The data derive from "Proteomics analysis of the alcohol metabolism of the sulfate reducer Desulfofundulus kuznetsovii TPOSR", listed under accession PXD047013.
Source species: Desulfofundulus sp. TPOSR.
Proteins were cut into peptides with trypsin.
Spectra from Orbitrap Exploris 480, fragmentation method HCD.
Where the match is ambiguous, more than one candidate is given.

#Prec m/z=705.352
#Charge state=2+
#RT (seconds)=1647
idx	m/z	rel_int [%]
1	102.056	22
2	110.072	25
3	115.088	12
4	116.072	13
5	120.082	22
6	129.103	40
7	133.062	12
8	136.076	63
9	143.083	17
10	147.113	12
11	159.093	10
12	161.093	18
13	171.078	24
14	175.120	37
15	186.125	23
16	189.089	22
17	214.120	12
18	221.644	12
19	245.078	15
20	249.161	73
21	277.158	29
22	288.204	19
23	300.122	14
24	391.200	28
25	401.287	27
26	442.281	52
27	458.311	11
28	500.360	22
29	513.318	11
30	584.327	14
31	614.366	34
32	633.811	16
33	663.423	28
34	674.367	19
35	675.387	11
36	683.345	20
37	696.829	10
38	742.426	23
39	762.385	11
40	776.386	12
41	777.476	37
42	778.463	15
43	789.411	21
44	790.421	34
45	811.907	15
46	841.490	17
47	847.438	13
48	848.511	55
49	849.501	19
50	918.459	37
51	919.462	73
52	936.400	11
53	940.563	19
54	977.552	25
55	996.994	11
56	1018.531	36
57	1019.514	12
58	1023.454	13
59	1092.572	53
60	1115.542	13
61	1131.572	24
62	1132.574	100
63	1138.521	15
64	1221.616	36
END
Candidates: {"STEDEANYVLLR": "near certain, 99%"}
Protein: Diadenosine tetraphosphate (Ap4A) hydrolase (SAMN02745219_00190, A0A1M6ALH2); Protein positions: 29-40; Measured neutral mass: 1408.689 Da; Stretches of unproven order: S1-T2
Fragment ions: y1 = 175.120; y2 = 288.204; y3 = 401.287; y4 = 500.360; y5 = 663.423; y6 = 777.476; y7 = 848.511; y8 = 977.552; y9 = 1092.572; y10 = 1221.616; b2 = 189.089; b2-H2O = 171.078; b3-H2O = 300.122; a2 = 161.093; parent-NH3 2+ = 696.829; immonium E = 102.056; immonium Y = 136.076